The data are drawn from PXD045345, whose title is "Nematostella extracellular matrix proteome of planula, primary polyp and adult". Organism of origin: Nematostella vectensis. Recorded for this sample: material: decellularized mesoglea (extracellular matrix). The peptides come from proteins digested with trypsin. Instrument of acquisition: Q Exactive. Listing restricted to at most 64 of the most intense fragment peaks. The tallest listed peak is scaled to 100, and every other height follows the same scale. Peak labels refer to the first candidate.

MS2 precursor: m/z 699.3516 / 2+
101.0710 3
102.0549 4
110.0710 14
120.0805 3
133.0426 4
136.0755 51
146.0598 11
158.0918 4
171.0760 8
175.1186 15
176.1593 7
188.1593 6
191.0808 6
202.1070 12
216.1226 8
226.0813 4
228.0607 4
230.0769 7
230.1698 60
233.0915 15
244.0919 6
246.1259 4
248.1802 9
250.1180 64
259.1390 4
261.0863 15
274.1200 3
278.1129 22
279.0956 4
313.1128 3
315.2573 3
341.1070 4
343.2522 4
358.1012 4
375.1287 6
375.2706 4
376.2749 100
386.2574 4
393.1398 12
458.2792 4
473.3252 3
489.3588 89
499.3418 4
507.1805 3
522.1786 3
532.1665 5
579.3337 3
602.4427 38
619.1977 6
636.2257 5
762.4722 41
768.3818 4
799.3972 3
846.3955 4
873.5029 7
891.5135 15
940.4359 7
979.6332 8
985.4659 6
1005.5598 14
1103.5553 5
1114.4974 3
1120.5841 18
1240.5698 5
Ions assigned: 102.0549 -> imm E, 133.0426 -> imm C(cam), 136.0755 -> imm Y, 226.0813 -> internal-NE-18, 230.0769 -> internal-DN, 230.1698 -> tag ion, 244.0919 -> internal-NE, 246.1259 -> internal-C[Carbamidomethyl]L-28, 250.1180 -> a2, 261.0863 -> b2-17, 274.1200 -> internal-C[Carbamidomethyl]L, 278.1129 -> b2, 279.0956 -> internal-YD, 375.1287 -> b3-18, 376.2749 -> y1, 393.1398 -> b3, 489.3588 -> y2, 507.1805 -> b4, 522.1786 -> internal-YDNE, 602.4427 -> y3, 619.1977 -> b5-17, 636.2257 -> b5, 762.4722 -> y4, 873.5029 -> y5-18, 891.5135 -> y5, 1005.5598 -> y6, 1103.5553 -> y7-17, 1120.5841 -> y7
Best candidate: NYDNEC[Carbamidomethyl]LLK[TMT6plex]
Confidence: secure, 99%
Mass error: +1.9 ppm
Bond coverage: 7 of 8
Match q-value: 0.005